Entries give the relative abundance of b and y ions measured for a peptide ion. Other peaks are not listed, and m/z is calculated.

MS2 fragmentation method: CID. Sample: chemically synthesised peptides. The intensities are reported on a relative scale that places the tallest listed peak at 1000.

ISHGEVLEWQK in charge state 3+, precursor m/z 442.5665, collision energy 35
590.293; I=1000 "y4"
623.315; I=800 "b6"
461.251; I=400 "y3"
352.192; I=360 "y5^2"
368.703; I=240 "b7^2"
703.377; I=190 "y5"
433.224; I=150 "b8^2"
736.399; I=120 "b7"
606.804; I=110 "y10^2"
312.161; I=100 "b6^2"
524.246; I=70 "b5"
526.264; I=50 "b9^2"
295.650; I=40 "y4^2"
147.113; I=30 "y1"
275.171; I=30 "y2"
401.727; I=30 "y6^2"
865.441; I=30 "b8"
231.129; I=20 "y3^2"
563.288; I=20 "y9^2"
169.595; I=10 "b3^2"
262.627; I=10 "b5^2"

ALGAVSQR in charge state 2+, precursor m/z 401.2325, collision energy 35
617.337; I=1000 "y6"
390.210; I=400 "y3"
489.278; I=390 "y4"
185.128; I=300 "b2"
313.187; I=240 "b4"
412.255; I=170 "b5"
365.714; I=80 "y7^2"
242.150; I=70 "b3"
560.315; I=60 "y5"
309.172; I=50 "y6^2"
303.178; I=40 "y2"
175.119; I=20 "y1"
499.287; I=20 "b6"
627.346; I=20 "b7"

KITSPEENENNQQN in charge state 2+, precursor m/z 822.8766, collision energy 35
756.850; I=1000 "b13^2"
1215.487; I=663 "y10"
785.404; I=612 "b7"
1384.634; I=531 "b12"
1302.519; I=449 "y11"
1028.490; I=418 "b9"
1256.575; I=357 "b11"
430.266; I=337 "b4"
692.821; I=337 "b12^2"
1142.532; I=306 "b10"
860.349; I=296 "y7"
656.361; I=275 "b6"
899.447; I=245 "b8"
343.234; I=224 "b3"
1403.567; I=184 "y12"
989.392; I=163 "y8"
617.264; I=143 "y5"
746.306; I=102 "y6"
503.221; I=82 "y4"
261.119; I=71 "y2"
389.178; I=51 "y3"
628.791; I=51 "b11^2"
242.186; I=20 "b2"
527.319; I=20 "b5"
1118.434; I=20 "y9"
1512.693; I=10 "b13"

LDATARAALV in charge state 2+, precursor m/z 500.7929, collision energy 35
442.253; I=1000 "b9^2"
770.416; I=590 "b8"
883.500; I=310 "b9"
772.468; I=300 "y8"
231.170; I=210 "y2"
385.711; I=200 "b8^2"
229.118; I=180 "b2"
600.383; I=160 "y6"
701.430; I=140 "y7"
401.203; I=100 "b4"
472.240; I=80 "b5"
529.346; I=80 "y5"
628.341; I=80 "b6"
300.155; I=60 "b3"
386.737; I=60 "y8^2"
699.378; I=60 "b7"
444.251; I=50 "y9^2"
373.245; I=40 "y4"
887.495; I=30 "y9"
302.207; I=20 "y3"
314.674; I=20 "b6^2"

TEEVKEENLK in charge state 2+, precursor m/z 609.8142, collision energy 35
760.420; I=1000 "y6"
859.488; I=812 "y7"
632.325; I=670 "y5"
988.531; I=612 "y8"
360.140; I=588 "b3"
231.098; I=482 "b2"
494.769; I=306 "y8^2"
587.304; I=294 "b5"
459.209; I=259 "b4"
559.290; I=259 "y9^2"
503.282; I=247 "y4"
1072.516; I=212 "b9"
845.389; I=153 "b7"
716.346; I=141 "b6"
374.240; I=129 "y3"
959.432; I=106 "b8"
430.248; I=94 "y7^2"
260.197; I=59 "y2"
380.714; I=47 "y6^2"
358.677; I=24 "b6^2"
423.198; I=24 "b7^2"

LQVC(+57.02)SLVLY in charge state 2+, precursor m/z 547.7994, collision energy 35
913.518; I=1000 "b8"
800.433; I=770 "b7"
295.165; I=370 "y2"
182.081; I=300 "y1"
701.365; I=290 "b6"
394.234; I=210 "y3"
501.249; I=120 "b4"
594.350; I=80 "y5"
507.318; I=70 "y4"
588.281; I=60 "b5"
341.218; I=40 "b3"
754.380; I=40 "y6"
242.150; I=30 "b2"
853.449; I=10 "y7"

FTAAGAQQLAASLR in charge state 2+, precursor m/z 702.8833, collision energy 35
1014.569; I=1000 "y10"
446.272; I=680 "y4"
578.825; I=630 "y12^2"
375.235; I=600 "y3"
517.309; I=600 "y5"
886.510; I=580 "y8"
758.452; I=460 "y7"
1030.532; I=460 "b11"
630.393; I=390 "y6"
959.495; I=380 "b10"
1085.606; I=370 "y11"
888.457; I=260 "b9"
957.548; I=260 "y9"
647.315; I=160 "b7"
391.198; I=150 "b4"
629.349; I=150 "y13^2"
543.307; I=140 "y11^2"
1156.643; I=140 "y12"
288.203; I=120 "y2"
775.373; I=120 "b8"
1117.564; I=110 "b12"
1230.648; I=110 "b13"
519.256; I=100 "b6"
448.219; I=70 "b5"
320.160; I=60 "b3"
249.123; I=30 "b2"
443.759; I=10 "y8^2"

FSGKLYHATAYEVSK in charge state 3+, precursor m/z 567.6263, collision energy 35
733.886; I=1000 "y13^2"
777.883; I=761 "b14^2"
797.404; I=674 "y7"
696.356; I=457 "y6"
868.441; I=457 "y8"
452.737; I=435 "b8^2"
417.219; I=326 "b7^2"
462.256; I=304 "y4"
503.261; I=304 "b9^2"
684.833; I=261 "b12^2"
625.319; I=217 "y5"
235.108; I=174 "b2"
705.375; I=130 "y12^2"
833.430; I=130 "b7"
333.213; I=109 "y3"
641.327; I=109 "y11^2"
620.311; I=87 "b11^2"
234.145; I=65 "y2"
420.224; I=65 "b4"
533.308; I=65 "b5"
538.780; I=65 "b10^2"
584.785; I=65 "y10^2"
434.724; I=43 "y8^2"
1005.500; I=43 "y9"
399.206; I=22 "y7^2"